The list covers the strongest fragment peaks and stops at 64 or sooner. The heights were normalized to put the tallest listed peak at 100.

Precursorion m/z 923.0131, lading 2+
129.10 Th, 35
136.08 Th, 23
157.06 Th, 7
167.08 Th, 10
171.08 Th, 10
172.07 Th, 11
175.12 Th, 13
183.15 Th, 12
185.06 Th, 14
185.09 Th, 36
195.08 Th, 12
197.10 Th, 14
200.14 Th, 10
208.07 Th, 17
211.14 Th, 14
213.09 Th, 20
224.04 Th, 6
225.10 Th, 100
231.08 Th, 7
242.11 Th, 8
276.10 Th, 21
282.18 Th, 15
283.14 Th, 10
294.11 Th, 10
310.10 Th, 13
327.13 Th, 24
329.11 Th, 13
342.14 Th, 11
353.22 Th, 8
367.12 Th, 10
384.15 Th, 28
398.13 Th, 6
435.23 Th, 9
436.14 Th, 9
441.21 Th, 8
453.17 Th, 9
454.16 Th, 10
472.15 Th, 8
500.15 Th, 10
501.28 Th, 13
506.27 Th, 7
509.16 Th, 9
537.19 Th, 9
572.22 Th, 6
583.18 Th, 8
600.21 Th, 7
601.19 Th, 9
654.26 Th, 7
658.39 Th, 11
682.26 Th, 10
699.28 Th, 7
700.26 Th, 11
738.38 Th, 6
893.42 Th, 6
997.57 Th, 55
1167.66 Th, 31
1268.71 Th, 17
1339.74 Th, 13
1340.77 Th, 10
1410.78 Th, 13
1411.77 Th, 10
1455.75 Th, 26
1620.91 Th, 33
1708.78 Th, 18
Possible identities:
- SHPLAATGLPLEGIALER (0.90)
Mods: none
Molecular formula: C82H137N23O25
Monoisotopic mass: 1844.0156 Da
Error: -2.1 ppm
Intensity explained: 35%
From protein: Nucleotide-binding protein YvcJ (yvcJ, O06973)
Location: 114-131
Neutral mass: 1844.012 Da
Residues the ladder does not order: S1-H2, P3-L4, G8-L9, P10-E12, G13-E17
Interpreted peaks:
129.10 Th, 35 <unknown>
136.08 Th, 23 <unknown>
157.06 Th, 7 <unknown>
167.08 Th, 10 <unknown>
171.08 Th, 10 <unknown>
172.07 Th, 11 <unknown>
175.12 Th, 13 <y1>
183.15 Th, 12 <unknown>
185.06 Th, 14 <unknown>
185.09 Th, 36 <unknown>
195.08 Th, 12 <unknown>
197.10 Th, 14 <a2>
200.14 Th, 10 <unknown>
208.07 Th, 17 <unknown>
211.14 Th, 14 <unknown>
213.09 Th, 20 <unknown>
224.04 Th, 6 <unknown>
225.10 Th, 100 <b2>
231.08 Th, 7 <unknown>
242.11 Th, 8 <unknown>
276.10 Th, 21 <unknown>
282.18 Th, 15 <internal-PLA>
283.14 Th, 10 <unknown>
294.11 Th, 10 <unknown>
310.10 Th, 13 <unknown>
327.13 Th, 24 <unknown>
329.11 Th, 13 <unknown>
342.14 Th, 11 <unknown>
353.22 Th, 8 <internal-PLAA>
367.12 Th, 10 <unknown>
384.15 Th, 28 <unknown>
398.13 Th, 6 <unknown>
435.23 Th, 9 <b4>
436.14 Th, 9 <unknown>
441.21 Th, 8 <unknown>
453.17 Th, 9 <unknown>
454.16 Th, 10 <unknown>
472.15 Th, 8 <unknown>
500.15 Th, 10 <unknown>
501.28 Th, 13 <unknown>
506.27 Th, 7 <b5>
509.16 Th, 9 <unknown>
537.19 Th, 9 <unknown>
572.22 Th, 6 <unknown>
583.18 Th, 8 <unknown>
600.21 Th, 7 <unknown>
601.19 Th, 9 <unknown>
654.26 Th, 7 <unknown>
658.39 Th, 11 <y6>
682.26 Th, 10 <unknown>
699.28 Th, 7 <unknown>
700.26 Th, 11 <unknown>
738.38 Th, 6 <unknown>
893.42 Th, 6 <unknown>
997.57 Th, 55 <y9>
1167.66 Th, 31 <y11>
1268.71 Th, 17 <y12>
1339.74 Th, 13 <y13>
1340.77 Th, 10 <unknown>
1410.78 Th, 13 <y14>
1411.77 Th, 10 <unknown>
1455.75 Th, 26 <unknown>
1620.91 Th, 33 <y16>
1708.78 Th, 18 <unknown>

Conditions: Biological source: Bacillus subtilis subsp. subtilis str. 168. Conditions of this sample: strain: 168. Proteins were proteolysed with trypsin. Instrument = Q Exactive.